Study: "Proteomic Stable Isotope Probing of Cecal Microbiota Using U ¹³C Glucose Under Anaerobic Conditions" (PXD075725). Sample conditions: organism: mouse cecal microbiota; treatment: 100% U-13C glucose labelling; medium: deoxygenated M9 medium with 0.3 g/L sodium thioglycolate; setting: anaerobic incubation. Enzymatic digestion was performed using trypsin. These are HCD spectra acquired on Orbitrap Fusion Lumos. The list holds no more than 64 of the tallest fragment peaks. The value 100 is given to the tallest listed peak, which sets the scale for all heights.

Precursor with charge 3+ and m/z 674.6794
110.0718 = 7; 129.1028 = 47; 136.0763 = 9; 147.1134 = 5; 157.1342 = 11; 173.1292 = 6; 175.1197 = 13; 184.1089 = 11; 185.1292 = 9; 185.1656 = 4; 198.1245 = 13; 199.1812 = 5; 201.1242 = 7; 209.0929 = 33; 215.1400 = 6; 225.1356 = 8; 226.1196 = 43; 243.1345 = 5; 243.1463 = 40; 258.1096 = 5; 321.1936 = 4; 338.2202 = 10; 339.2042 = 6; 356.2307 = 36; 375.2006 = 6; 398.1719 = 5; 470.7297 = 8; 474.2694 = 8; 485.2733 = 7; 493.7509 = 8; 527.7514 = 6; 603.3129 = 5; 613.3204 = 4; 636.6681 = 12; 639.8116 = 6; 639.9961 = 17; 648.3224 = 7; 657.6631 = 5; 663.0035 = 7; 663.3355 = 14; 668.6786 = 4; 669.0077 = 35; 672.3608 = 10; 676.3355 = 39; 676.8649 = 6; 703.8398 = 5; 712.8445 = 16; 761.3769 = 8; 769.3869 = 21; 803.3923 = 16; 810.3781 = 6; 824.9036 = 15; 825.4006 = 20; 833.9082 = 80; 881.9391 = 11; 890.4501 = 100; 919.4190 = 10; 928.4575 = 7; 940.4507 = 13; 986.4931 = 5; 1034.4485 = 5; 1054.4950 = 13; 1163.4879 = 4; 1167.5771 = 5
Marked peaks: 110.07 is immonium H | 175.12 is y1+ | 215.14 is internal IE-CO | 225.14 is b2-H2O+ | 226.12 is b2-NH3+ | 243.13 is internal IE | 243.15 is b2+ | 258.11 is internal EQ | 338.22 is b3-H2O+ | 339.20 is b3-NH3+ | 356.23 is b3+ | 375.20 is y3+ | 470.73 is y8++ | 474.27 is y4+ | 485.27 is b4+ | 527.75 is y9++ | 603.31 is y5+ | 636.67 is y16+++ | 639.81 is y11-NH3++ | 648.32 is y11++ | 668.68 is prec-H2O+++ | 669.01 is prec-NH3+++ | 703.84 is y12-H2O++ | 712.84 is y12++ | 769.39 is y13++ | 803.39 is y7+ | 824.90 is y14-H2O++ | 825.40 is y14-NH3++ | 833.91 is y14++ | 881.94 is y15-NH3++ | 890.45 is y15++ | 940.45 is y8+ | 1054.50 is y9+ | 1167.58 is y10+
Top hit: NKIEIEQLNHEAEVAER - very high, 99%
Chemical formula: C85H140N26O31; Bond coverage: 14 of 16; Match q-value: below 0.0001